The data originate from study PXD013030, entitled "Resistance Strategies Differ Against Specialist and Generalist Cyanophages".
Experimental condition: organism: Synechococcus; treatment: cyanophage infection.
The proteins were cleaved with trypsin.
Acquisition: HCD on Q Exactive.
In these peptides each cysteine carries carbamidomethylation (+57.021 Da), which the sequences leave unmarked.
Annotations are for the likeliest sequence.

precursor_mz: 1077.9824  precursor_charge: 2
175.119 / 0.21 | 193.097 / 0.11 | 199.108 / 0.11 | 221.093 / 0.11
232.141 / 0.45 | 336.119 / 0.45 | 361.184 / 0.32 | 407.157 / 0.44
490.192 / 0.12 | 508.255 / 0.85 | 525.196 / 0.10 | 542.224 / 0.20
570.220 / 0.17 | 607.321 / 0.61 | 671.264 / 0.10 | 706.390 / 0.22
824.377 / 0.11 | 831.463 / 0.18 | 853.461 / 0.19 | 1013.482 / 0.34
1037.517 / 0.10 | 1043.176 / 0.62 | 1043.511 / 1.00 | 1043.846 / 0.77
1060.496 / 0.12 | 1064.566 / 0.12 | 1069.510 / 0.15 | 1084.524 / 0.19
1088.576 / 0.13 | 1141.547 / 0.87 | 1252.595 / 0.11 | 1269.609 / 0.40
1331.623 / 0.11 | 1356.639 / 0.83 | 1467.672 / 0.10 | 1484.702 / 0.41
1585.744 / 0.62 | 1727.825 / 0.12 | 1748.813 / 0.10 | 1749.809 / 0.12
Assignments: 175.12 -> y1; 193.10 -> a2; 221.09 -> b2; 232.14 -> y2; 336.12 -> b3; 361.18 -> y3; 407.16 -> b4; 508.26 -> y4; 542.22 -> a5; 570.22 -> b5; 607.32 -> y5; 671.26 -> b6; 706.39 -> y6; 853.46 -> y7; 1013.48 -> y8; 1084.52 -> y9; 1141.55 -> y10; 1269.61 -> y11; 1356.64 -> y12; 1467.67 -> y13-NH3; 1484.70 -> y13; 1585.74 -> y14; 1748.81 -> y15; 1749.81 -> y15 isotope
Potential peptides:
* GYDAYTQSQGACFVVFEGR [near certain]
Modified residues: only the fixed ones; Monoisotopic mass: 2153.9477 Da; Error: +1.2 ppm; Matched intensity: 68%; Cleavages seen: 17 of 18; Specificity: one end was not made by the enzyme